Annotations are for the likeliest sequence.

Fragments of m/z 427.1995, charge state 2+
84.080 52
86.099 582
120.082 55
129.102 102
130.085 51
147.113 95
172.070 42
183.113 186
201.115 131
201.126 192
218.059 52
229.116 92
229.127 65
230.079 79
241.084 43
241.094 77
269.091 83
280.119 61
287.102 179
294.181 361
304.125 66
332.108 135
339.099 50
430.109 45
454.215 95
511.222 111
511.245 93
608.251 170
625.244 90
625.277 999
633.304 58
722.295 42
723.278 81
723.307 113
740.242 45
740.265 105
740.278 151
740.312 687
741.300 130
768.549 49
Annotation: y1 +K = 147.11; y2 +F = 294.18; y3 +C[Carbamidomethyl] = 454.22; y4 +G = 511.22; y5 +N = 625.28; y6 +D = 740.31; b2 +LD = 229.12; y1-H2O = 129.10; y1-NH3 = 130.09; y5-NH3 = 608.25; y6-H2O = 722.30; y6-NH3 = 723.28; a2 = 201.13; int(NG) = 172.07; int(GC[Carbamidomethyl]) = 218.06; int(DN) = 230.08; int(DNG) = 287.10; Imm-K-NH3 = 84.08; Imm-L/I = 86.10; Imm-F = 120.08
Peptide call: LDNGC[Carbamidomethyl]FK - firm
Mods: carbamidomethylation on C5; Molecular formula: C36H56N10O12S; Calculated mass: 852.3800 Da; Cleavages seen: 6 of 6; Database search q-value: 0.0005

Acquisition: The sample comes from Xenopus laevis. The digestion used trypsin.